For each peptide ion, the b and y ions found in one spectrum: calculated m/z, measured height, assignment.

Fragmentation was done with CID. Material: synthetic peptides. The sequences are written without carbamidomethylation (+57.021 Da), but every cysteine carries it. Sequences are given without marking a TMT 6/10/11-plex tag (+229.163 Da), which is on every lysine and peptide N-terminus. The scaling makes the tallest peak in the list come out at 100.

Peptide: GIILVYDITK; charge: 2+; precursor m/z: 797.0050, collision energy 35
287.192 12 b1
376.276 19 y1
400.276 38 b2
477.323 27 y2
513.360 52 b3
590.407 100 y3
626.444 72 b4
705.434 32 y4
725.512 76 b5
868.498 87 y5
888.576 18 b6
967.566 47 y6
1003.603 87 b7
1080.650 46 y7
1116.687 18 b8
1193.734 32 y8
1217.734 11 b9
1306.818 4 y9

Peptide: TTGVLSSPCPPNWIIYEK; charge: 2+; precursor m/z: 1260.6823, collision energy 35
376.276 7 y1
432.266 5 b2
489.287 20 b3
505.318 7 y2
588.355 43 b4
668.382 31 y3
694.892 8 y9++
701.440 47 b5
781.466 25 y4
788.472 42 b6
823.434 3 y11++
875.504 48 b7
894.550 14 y5
910.466 2 y13++
1080.629 12 y6
1095.577 1 y17++
1132.587 47 b9
1194.672 7 y7
1229.640 5 b10
1291.725 10 y8
1388.778 78 y9
1440.735 7 b12
1548.808 5 y10
1626.815 8 b13
1645.861 100 y11
1732.893 25 y12
1739.899 11 b14
1819.925 22 y13
1852.983 12 b15
1933.009 13 y14

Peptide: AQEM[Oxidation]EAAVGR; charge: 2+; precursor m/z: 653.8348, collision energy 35
232.140 5 y2
301.207 19 b1
331.209 7 y3
402.246 11 y4
429.266 17 b2
473.283 100 y5
558.308 58 b3
602.326 11 y6
705.344 5 b4
749.361 24 y7
834.386 47 b5
878.404 10 y8
905.424 13 b6
976.461 26 b7
1006.462 14 y9
1075.529 23 b8
1132.551 14 b9

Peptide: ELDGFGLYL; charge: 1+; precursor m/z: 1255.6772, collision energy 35
359.213 3 b1
472.297 8 b2
587.324 82 b3
644.345 12 b4
791.414 28 b5
848.435 44 b6
897.472 2 y8
961.519 100 b7
1124.583 98 b8